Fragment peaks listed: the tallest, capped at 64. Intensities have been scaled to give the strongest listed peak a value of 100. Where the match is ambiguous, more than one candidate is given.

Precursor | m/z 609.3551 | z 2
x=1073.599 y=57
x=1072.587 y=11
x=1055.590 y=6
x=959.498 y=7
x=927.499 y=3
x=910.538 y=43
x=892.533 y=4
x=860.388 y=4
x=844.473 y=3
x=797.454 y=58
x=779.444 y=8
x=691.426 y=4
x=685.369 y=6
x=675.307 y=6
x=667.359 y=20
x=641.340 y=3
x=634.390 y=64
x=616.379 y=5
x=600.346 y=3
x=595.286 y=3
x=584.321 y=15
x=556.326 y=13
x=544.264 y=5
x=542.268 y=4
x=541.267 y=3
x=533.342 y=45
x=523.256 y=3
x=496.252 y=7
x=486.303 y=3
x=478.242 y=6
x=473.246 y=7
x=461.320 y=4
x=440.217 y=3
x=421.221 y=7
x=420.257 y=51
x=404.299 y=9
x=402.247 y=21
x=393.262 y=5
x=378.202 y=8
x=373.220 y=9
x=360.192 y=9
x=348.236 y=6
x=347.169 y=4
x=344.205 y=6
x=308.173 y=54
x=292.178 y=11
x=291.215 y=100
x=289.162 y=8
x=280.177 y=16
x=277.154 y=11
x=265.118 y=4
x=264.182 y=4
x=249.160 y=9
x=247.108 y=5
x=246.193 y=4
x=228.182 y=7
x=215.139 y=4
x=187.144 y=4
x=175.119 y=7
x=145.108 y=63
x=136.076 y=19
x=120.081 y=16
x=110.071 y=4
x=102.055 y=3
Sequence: (+144.10)-YLYTLEK(+144.10)
Confidence: 0.99
Mods: an iTRAQ 4-plex tag on the N-terminus and an iTRAQ 4-plex tag on K7; Chemical formula: C53[13C]6H92N10[15N]2O15; Calculated monoisotopic mass: 1216.6947 Da; Mass error: +0.8 ppm; Backbone bonds with an ion: 6 of 6; Observed mass: 1216.696 Da
Interpreted peaks: 102.055: Imm-E | 136.076: Imm-Y | 145.108: whole tag | 187.144: internal TL-CO | 215.139: internal TL | 247.108: internal YT-H2O | 249.160: internal LY-CO | 265.118: internal YT | 277.154: internal LY | 280.177: a1 | 291.215: y1 | 308.173: b1 | 360.192: internal LYT-H2O | 378.202: internal LYT | 393.262: a2 | 402.247: y2-H2O | 420.257: y2 | 533.342: y3 | 556.326: a3 | 584.321: b3 | 600.346: p-H2O^2 | 616.379: y4-H2O | 634.390: y4 | 667.359: b4-H2O | 685.369: b4 | 779.444: y5-H2O | 797.454: y5 | 892.533: y6-H2O | 910.538: y6 | 927.499: b6

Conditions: Sample species: Mus musculus. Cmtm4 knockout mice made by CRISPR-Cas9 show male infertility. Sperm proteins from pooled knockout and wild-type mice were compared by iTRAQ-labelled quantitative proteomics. Experimental condition: material: sperm; itraq mix: Cmtm4 knockout and wild type. Cleaved with trypsin. Which instrument? Q Exactive.